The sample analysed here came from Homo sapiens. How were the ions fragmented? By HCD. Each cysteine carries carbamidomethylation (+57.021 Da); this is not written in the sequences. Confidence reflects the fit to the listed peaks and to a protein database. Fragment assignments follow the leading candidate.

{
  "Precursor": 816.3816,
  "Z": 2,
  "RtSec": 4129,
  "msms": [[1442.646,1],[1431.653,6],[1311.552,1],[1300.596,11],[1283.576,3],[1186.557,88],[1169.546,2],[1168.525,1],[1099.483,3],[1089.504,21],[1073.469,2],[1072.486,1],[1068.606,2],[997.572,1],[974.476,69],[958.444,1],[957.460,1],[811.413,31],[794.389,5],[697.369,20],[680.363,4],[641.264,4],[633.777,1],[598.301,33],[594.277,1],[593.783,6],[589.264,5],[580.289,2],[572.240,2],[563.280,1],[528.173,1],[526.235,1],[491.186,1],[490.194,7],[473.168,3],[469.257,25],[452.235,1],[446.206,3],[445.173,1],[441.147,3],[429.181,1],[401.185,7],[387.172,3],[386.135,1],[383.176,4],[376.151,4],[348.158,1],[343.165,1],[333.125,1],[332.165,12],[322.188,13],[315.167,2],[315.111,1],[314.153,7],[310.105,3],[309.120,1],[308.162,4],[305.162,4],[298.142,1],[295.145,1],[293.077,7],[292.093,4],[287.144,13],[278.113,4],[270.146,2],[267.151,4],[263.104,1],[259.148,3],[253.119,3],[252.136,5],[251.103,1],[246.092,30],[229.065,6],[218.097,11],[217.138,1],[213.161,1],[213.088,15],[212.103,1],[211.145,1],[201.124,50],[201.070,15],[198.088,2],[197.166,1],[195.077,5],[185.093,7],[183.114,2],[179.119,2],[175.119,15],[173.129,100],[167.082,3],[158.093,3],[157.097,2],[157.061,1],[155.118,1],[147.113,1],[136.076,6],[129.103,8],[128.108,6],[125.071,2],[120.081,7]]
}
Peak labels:
* 175.119 = y1 +R
* 322.188 = y2 +F
* 469.257 = y3 +F
* 598.301 = y4 +E
* 697.369 = y5 +V
* 811.413 = y6 +N
* 974.476 = y7 +Y
* 1089.504 = y8 +D
* 1186.557 = y9 +P
* 593.783 = y9(2+)
* 1300.596 = y10 +N
* 1431.653 = y11 +M
* 201.124 = b2 +SI
* 332.165 = b3 +M
* 446.206 = b4 +N
* 158.093 = y1-17
* 305.162 = y2-17
* 452.235 = y3-17
* 580.289 = y4-18
* 794.389 = y6-17
* 1072.486 = y8-17
* 1283.576 = y10-17
* 183.114 = b2-18
* 314.153 = b3-18
* 429.181 = b4-17
* 526.235 = b5-17
* 641.264 = b6-17
* 173.129 = a2
* 185.093 = PD-28 internal
* 212.103 = NP internal
* 213.088 = PD internal
* 218.097 = MN-28 internal
* 246.092 = MN internal
* 267.151 = FF-28 internal
* 278.113 = YN internal
* 295.145 = FF internal
* 343.165 = NVE internal
* 376.151 = PDY internal
* 490.194 = NPDY internal
* 589.264 = PDYNV internal
* 120.081 = imm(F)
* 136.076 = imm(Y)
Best hit: SIMNPDYNVEFFR, probability 0.99
Modified residues: none
Theoretical neutral mass: 1630.7450 Da
Bonds covered: 11 of 12
Taxon: Homo sapiens
Precursor neutral mass: 1630.749 Da